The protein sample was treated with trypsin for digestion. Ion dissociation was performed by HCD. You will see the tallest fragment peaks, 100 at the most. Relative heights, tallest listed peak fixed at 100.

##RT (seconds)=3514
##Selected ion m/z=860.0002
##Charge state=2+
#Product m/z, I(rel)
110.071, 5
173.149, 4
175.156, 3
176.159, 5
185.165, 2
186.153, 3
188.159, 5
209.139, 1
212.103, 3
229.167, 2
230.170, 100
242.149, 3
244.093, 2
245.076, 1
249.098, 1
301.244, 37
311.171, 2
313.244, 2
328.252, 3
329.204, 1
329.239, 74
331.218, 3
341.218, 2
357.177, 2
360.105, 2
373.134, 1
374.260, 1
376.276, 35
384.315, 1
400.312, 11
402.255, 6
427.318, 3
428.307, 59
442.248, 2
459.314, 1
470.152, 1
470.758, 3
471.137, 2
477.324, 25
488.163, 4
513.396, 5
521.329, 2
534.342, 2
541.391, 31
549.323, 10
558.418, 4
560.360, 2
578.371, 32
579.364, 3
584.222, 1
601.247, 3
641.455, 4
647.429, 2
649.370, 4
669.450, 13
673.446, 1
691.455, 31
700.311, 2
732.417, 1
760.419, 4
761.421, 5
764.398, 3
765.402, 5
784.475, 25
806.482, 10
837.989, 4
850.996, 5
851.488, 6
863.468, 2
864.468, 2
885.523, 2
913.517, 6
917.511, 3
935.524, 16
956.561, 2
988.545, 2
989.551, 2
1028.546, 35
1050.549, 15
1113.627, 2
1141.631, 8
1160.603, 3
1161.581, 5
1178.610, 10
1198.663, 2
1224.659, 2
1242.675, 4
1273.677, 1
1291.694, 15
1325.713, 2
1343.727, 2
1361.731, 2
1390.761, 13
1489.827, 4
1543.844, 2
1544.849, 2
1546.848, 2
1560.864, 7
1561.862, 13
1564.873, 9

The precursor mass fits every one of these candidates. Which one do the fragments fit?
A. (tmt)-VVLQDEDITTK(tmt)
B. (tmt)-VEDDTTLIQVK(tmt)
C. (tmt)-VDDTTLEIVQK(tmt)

A ((tmt)-VVLQDEDITTK(tmt)). Matched b and y ions: 20 for A, 4 for B and 4 for C.

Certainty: confident
Fragment annotation: 230.170 is cleaved tag, 242.149 is internal LQ, 244.093 is internal QD, 245.076 is internal DE, 301.244 is a1+, 329.239 is b1+, 341.218 is internal VLQ, 357.177 is internal LQD, 360.105 is internal DED, 373.134 is internal QDE, 376.276 is y1+, 400.312 is a2+, 428.307 is b2+, 459.314 is y2-H2O+, 477.324 is y2+, 488.163 is internal QDED, 513.396 is a3+, 541.391 is b3+, 560.360 is y3-H2O+, 578.371 is y3+, 641.455 is a4+, 669.450 is b4+, 673.446 is y4-H2O+, 691.455 is y4+, 784.475 is b5+, 806.482 is y5+, 850.996 is precursor-H2O++, 851.488 is precursor-NH3++, 885.523 is a6+, 913.517 is b6+, 917.511 is y6-H2O+, 935.524 is y6+, 1028.546 is b7+, 1050.549 is y7+, 1141.631 is b8+, 1160.603 is y8-H2O+, 1161.581 is y8-NH3+, 1178.610 is y8+, 1224.659 is b9-H2O+, 1242.675 is b9+, 1273.677 is y9-H2O+, 1291.694 is y9+, 1325.713 is b10-H2O+, 1343.727 is b10+, 1390.761 is y10+
Probably mixed in: (tmt)-TAFPNVQINTEEHVDASDK(tmt)/3 at m/z 858.45, with 402.255 is b2+, 549.323 is b3+, 649.370 is y4+, 760.419 is b5+, 764.398 is y5+, 863.468 is y6+